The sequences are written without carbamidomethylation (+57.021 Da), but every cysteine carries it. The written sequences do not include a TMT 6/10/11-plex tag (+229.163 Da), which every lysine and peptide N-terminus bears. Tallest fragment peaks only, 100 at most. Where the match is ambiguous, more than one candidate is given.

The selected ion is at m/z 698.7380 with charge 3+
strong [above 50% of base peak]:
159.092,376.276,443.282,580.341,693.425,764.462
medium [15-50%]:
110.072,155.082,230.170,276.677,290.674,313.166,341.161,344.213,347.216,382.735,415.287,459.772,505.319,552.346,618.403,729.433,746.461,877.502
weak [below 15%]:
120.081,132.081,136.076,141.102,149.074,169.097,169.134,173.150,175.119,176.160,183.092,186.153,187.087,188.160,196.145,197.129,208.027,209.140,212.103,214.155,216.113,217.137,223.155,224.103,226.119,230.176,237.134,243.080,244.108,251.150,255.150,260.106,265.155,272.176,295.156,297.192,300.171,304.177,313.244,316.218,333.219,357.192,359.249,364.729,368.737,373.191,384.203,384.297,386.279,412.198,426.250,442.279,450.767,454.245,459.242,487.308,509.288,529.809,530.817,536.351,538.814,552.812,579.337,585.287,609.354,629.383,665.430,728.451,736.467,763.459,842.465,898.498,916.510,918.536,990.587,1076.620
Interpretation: NVHLAPGWLMQLEK
Conf.: confident, 99%
Mods: only the fixed ones
Formula: C91[13C]8H158N22[15N]2O23S
Calculated monoisotopic mass: 2093.1861 Da
Precursor mass error: +2.9 ppm
Share of listed intensity explained: 84%
Bonds covered: 12 of 13
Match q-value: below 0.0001
Species: Homo sapiens
Neutral mass: 2093.192 Da
Peaks accounted for:
580.34 b3
764.46 b5
443.28 b2
159.09 imm W
693.43 b4
376.28 y1
230.17 tag ion
290.67 b3^2
505.32 y2
618.40 y3
110.07 imm H
341.16 internal PGW
344.21 b1
877.50 y5
382.74 b5^2
347.22 b4^2
415.29 a2
746.46 y4
552.35 a3
155.08 internal PG
729.43 y4-NH3
459.77 b7^2
454.25 internal PGWL
665.43 a4
487.31 y2-H2O
260.11 internal MQ
728.45 y4-H2O
244.11 internal GW
990.59 y6
918.54 b7
609.35 b9^2
364.73 y4-H2O^2
736.47 a5
226.12 internal APG
272.18 internal WL-CO
316.22 a1
552.81 b8^2
216.11 internal GW-CO
373.19 internal LMQ
357.19 internal GWL
300.17 internal WL
141.10 internal AP-CO
169.10 internal AP
251.15 internal HL
585.29 internal PGWLM
237.13 internal VH
450.77 b7-H2O^2
223.16 internal HL-CO
412.20 internal APGW
359.25 y1-NH3
209.14 internal VH-CO

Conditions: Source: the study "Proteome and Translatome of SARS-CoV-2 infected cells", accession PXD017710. Sample organism: Homo sapiens. Sample details: run type: fraction series; material: cells; fraction: 7. The proteins underwent trypsin digestion. Measured on Q Exactive HF (HCD).